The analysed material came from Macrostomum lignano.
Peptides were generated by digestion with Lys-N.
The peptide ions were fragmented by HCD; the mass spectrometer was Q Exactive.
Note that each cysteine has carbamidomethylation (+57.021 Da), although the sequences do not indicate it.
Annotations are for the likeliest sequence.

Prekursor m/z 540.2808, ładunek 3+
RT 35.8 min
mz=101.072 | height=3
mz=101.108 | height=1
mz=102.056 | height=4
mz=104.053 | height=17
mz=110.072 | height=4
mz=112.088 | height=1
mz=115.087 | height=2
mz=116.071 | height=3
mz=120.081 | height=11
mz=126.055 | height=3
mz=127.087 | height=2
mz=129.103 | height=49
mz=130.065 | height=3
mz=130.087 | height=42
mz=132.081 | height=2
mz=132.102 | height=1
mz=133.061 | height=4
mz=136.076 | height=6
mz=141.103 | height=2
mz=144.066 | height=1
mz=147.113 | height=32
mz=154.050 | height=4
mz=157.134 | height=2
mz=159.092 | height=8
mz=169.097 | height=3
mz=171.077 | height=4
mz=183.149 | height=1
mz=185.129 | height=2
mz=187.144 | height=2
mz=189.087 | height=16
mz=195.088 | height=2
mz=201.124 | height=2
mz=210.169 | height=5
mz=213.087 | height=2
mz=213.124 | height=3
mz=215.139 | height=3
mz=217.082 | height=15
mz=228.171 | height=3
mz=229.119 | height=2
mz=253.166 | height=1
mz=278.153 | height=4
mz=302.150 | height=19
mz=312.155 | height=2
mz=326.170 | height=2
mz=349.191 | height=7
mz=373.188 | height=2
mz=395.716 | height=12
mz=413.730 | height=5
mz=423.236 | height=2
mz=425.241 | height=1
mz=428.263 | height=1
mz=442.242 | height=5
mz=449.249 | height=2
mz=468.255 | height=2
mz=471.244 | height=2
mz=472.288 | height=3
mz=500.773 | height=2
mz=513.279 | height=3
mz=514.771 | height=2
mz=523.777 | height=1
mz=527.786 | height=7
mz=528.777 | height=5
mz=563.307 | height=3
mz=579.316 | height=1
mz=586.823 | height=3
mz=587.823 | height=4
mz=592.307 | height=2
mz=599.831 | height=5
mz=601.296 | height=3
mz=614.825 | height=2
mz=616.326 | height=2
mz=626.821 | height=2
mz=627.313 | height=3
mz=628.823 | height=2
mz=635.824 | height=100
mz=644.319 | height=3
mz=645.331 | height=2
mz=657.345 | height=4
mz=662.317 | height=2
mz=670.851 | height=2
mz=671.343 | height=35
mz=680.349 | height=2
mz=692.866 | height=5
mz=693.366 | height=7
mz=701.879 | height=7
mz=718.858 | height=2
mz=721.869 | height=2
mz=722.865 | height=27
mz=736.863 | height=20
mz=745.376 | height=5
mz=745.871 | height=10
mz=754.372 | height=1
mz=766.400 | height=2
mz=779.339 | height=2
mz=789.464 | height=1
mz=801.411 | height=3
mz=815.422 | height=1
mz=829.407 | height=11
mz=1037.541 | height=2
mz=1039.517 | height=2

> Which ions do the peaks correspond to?
635.82 b11^2 | 129.10 y1-H2O | 130.09 y1-NH3 | 671.34 b12^2 | 147.11 y1 | 736.86 b13^2 | 104.05 imm M | 189.09 a2 | 217.08 b2 | 395.72 y7^2 | 829.41 b7 | 693.37 y12-NH3^2 | 701.88 y12^2 | 349.19 y3 | 692.87 y12-H2O^2 | 442.24 int ARVD | 528.78 b9^2 | 587.82 y10^2 | 102.06 imm E | 278.15 y2 | 801.41 a7 | 627.31 b11-NH3^2 | 601.30 b5 | 645.33 y11^2 | 766.40 y13^2 | 201.12 int LD-CO | 312.16 b3-H2O | 229.12 int LD | 468.26 y12^3 | 1039.52 b9-NH3 | 626.82 b11-H2O^2 | 101.11 imm K | 112.09 imm R-NH3

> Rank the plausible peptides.
SELDRVEARVDAMK - confident